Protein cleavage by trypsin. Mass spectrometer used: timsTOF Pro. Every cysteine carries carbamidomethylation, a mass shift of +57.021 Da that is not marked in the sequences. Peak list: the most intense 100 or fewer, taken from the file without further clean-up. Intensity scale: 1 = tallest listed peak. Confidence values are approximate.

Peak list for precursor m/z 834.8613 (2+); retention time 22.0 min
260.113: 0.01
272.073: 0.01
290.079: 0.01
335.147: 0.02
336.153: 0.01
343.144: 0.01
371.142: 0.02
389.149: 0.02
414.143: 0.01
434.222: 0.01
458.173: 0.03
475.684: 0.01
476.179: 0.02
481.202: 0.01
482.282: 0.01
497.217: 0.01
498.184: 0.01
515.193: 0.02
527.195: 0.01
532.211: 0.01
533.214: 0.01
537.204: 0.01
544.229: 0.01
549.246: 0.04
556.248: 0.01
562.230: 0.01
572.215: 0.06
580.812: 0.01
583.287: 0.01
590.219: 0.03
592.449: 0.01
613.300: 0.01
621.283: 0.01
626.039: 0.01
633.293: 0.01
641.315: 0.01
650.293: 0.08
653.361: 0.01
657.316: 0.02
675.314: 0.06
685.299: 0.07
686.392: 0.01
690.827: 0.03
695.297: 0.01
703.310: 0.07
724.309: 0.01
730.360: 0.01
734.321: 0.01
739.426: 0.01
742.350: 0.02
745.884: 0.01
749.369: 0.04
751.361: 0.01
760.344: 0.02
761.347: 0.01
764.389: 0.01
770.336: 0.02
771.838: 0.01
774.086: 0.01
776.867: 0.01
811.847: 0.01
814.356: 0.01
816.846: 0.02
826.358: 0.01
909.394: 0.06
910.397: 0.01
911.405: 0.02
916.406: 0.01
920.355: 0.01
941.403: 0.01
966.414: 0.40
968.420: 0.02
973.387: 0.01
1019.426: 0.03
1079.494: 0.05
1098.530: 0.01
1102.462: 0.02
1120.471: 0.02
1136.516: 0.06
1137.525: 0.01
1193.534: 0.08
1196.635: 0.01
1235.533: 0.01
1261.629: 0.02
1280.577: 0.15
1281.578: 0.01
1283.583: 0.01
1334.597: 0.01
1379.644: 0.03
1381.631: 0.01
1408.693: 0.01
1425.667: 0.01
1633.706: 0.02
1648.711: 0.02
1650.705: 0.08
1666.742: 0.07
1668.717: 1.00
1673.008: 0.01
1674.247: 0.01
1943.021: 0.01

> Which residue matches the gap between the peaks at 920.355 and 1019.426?
The observed gap, 99.071, agrees with the residue mass of valine (V), 99.068.

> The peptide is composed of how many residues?
A total of 15 residues.

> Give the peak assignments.
- 335.147: y2
- 434.222: y3
- 549.246: y4
- 650.293: y5
- 749.369: y6
- 909.394: y7
- 966.414: y8
- 1079.494: y9
- 1136.516: y10
- 1193.534: y11
- 1280.577: y12
- 1379.644: y13
- 770.336: y14++
- 290.079: b2
- 389.149: b3
- 476.179: b4
- 590.219: b6
- 703.310: b7
- 760.344: b8
- 920.355: b9
- 1019.426: b10
- 1120.471: b11
- 1334.597: b13
- 532.211: y4-NH3
- 272.073: b2-H2O
- 371.142: b3-H2O
- 458.173: b4-H2O
- 515.193: b5-H2O
- 572.215: b6-H2O
- 685.299: b7-H2O
- 1102.462: b11-H2O
- 562.230: a6
- 675.314: a7
- 826.358: parent-NH3++
- 1668.717: parent
- 336.153: y2 isotope
- 533.214: y4-NH3 isotope
- 761.347: b8 isotope
- 910.397: y7 isotope
- 1137.525: y10 isotope
- 1281.578: y12 isotope

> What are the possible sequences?
ECVSGGIGCVTDVCR (prob. 99%)

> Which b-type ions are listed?
b2, b3, b4, b6, b7, b8, b9, b10, b11 and b13.

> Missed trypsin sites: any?
No.